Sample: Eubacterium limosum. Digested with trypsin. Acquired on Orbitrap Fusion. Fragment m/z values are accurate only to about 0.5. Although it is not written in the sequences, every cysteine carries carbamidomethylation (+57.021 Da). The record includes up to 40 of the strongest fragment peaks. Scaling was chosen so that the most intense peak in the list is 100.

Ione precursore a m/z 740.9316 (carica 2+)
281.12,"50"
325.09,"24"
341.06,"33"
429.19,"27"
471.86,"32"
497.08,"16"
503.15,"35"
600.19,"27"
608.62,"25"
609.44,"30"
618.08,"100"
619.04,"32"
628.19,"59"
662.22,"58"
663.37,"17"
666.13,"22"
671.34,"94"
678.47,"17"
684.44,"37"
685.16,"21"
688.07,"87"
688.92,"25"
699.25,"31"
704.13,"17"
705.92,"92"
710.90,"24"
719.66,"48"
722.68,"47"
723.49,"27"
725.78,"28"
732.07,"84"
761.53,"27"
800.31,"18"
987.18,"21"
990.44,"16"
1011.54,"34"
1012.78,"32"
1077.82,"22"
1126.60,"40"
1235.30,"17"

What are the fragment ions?
y6 at 662.22; y7 +V at 761.53; y9 +HL at 1011.54; y10 +D at 1126.60; y11++ +K at 628.19; y12++ +I at 684.44; parent-H2O++ at 732.07; y6 iso1 at 663.37

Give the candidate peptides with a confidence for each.
- IIKDHLVVGEMVK, near certain, 99%

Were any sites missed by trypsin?
1 skipped, after K3.

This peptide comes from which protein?
Aconitate hydratase (PTZ04_21060, A0ABT5UUX0), residues 9 to 21; number of other genes with the same peptide: 2.